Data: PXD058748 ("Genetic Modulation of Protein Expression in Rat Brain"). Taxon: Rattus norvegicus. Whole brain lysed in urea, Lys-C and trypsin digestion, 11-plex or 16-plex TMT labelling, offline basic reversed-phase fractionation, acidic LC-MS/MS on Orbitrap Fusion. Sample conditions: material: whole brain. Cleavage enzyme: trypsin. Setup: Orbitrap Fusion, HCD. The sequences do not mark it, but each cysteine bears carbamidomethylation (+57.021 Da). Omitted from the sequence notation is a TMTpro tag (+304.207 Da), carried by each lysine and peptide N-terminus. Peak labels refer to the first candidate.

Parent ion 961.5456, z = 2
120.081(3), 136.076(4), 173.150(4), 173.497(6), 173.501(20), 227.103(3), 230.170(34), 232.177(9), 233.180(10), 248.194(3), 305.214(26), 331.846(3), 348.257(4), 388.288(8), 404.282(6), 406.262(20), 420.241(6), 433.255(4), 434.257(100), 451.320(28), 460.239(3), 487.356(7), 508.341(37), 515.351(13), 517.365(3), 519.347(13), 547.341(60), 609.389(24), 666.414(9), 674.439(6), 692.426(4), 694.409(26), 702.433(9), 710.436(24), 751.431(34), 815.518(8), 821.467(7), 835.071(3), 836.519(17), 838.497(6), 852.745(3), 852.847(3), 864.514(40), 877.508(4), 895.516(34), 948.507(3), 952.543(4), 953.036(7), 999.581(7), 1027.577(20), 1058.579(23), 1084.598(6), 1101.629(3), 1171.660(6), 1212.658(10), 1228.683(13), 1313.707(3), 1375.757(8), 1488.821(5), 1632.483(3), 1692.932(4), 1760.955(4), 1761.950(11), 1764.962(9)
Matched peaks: 451.320 (y1+ +K), 508.341 (y2+ +G), 609.389 (y3+ +T), 710.436 (y4+ +T), 838.497 (y5+ +Q), 895.516 (y6+ +G), 1058.579 (y7+ +Y), 1171.660 (y8+ +L), 1228.683 (y9+ +G), 1375.757 (y10+ +F), 434.257 (b1+ +E), 547.341 (b2+ +I), 694.409 (b3+ +F), 751.431 (b4+ +G), 864.514 (b5+ +L), 1027.577 (b6+ +Y), 1084.598 (b7+ +G), 1212.658 (b8+ +Q), 1313.707 (b9+ +T), 692.426 (y4-H2O+), 821.467 (y5-NH3+), 877.508 (y6-H2O+), 406.262 (a1+), 519.347 (a2+), 666.414 (a3+), 836.519 (a5+), 999.581 (a6+), 952.543 (precursor-H2O++), 953.036 (precursor-NH3++), 120.081 (immonium F), 136.076 (immonium Y), 305.214 (cleaved tag)
Proposed sequence: EIFGLYGQTTGK
Est. probability: 0.99
Alternative assignments: none
Modified residues: only the fixed ones
Chemical formula: C76[13C]14H142N16[15N]4O25
Precursor error: -2.1 ppm
Intensity explained: 74%
Backbone bonds with an ion: 11 of 11
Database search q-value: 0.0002
Neutral mass: 1921.077 Da